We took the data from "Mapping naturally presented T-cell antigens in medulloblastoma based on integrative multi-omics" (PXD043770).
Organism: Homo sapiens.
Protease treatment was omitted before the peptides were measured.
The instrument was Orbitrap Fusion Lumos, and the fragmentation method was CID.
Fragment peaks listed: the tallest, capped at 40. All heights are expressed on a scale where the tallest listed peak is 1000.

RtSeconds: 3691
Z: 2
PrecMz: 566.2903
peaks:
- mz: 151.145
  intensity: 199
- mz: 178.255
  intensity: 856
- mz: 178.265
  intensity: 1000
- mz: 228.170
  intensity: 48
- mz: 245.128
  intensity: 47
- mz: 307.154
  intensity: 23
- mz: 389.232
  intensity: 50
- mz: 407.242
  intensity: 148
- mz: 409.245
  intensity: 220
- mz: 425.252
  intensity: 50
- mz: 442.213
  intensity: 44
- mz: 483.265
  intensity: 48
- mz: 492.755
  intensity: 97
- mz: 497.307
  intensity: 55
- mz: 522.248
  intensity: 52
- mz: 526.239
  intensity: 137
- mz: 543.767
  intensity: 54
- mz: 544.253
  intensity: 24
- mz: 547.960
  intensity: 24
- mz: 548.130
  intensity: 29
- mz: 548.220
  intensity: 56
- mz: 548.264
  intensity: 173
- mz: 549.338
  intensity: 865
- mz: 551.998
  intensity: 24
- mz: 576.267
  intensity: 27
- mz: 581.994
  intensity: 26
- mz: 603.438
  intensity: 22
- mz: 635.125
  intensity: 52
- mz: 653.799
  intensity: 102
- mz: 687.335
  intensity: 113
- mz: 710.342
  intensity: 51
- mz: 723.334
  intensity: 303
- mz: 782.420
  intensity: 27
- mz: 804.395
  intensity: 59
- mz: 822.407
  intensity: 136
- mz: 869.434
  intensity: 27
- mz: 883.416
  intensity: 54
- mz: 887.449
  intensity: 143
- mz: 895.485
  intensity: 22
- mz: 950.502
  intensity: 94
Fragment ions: 723.334 (b6), 409.245 (y3), 887.449 (y7), 822.407 (b7), 687.335 (y5), 492.755 (y8^2), 950.502 (b8), 804.395 (b7-H2O), 245.128 (b2), 869.434 (y7-H2O), 576.267 (internal-PSIYD)
Candidates, best first:
* FPSIYDVKY 99%
Mods: none; Formula: C56H78N10O15; Calculated monoisotopic mass: 1130.5648 Da; Explained intensity: 23%; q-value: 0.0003; Protein: CCR4-NOT transcription complex subunit 8 (CNOT8, Q9UFF9); Position in protein: 189-197; Order not fixed by the main ion series: S3-I4, Y5-D6